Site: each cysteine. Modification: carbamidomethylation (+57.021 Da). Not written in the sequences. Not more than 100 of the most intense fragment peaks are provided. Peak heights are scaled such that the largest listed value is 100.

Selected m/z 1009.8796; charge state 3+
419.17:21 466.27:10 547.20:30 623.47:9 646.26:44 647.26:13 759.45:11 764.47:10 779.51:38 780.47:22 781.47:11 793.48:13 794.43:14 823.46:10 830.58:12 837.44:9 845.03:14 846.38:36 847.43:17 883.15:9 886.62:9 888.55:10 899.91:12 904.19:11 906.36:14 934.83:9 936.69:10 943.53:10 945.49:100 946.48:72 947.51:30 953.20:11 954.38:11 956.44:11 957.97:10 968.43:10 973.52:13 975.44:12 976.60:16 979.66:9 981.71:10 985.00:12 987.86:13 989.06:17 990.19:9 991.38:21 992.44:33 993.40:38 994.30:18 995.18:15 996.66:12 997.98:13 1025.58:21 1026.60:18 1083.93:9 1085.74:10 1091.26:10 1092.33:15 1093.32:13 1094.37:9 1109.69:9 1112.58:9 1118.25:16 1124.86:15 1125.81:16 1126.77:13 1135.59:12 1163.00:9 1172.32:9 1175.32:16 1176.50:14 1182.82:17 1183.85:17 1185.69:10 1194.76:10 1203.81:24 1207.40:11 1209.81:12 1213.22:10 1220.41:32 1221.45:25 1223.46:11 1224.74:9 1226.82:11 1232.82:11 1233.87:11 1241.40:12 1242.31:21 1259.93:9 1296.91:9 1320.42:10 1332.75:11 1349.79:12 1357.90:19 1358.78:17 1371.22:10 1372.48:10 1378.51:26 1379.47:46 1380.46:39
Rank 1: TLVPVLGVPVQSAALSGLDSLYSIVQM(+15.99)PR as its M+1 isotope (prob. 60%); else TLVPVLGVPVQ(+0.98)SAALSGLDSLYSIVQM(+15.99)PR (prob. 10%)
Neutral mass: 3026.617 Da (M+1 peak)
What each peak is, taking the likeliest candidate: 419.17 y3; 547.20 y4; 646.26 y5; 759.45 y6; 846.38 y7; 779.51 b8; 1332.75 b14; 953.20 b20^2; 1091.26 b22^2; 992.44 y8-17; 647.26 y5 iso1; 780.47 b8 iso1; 847.43 y7 iso1

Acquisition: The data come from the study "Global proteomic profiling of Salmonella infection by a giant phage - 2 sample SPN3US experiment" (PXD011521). The sample was digested using trypsin. The mass spectrometer was LTQ Orbitrap Velos. The fragment scans are low resolution (about ±0.5 m/z).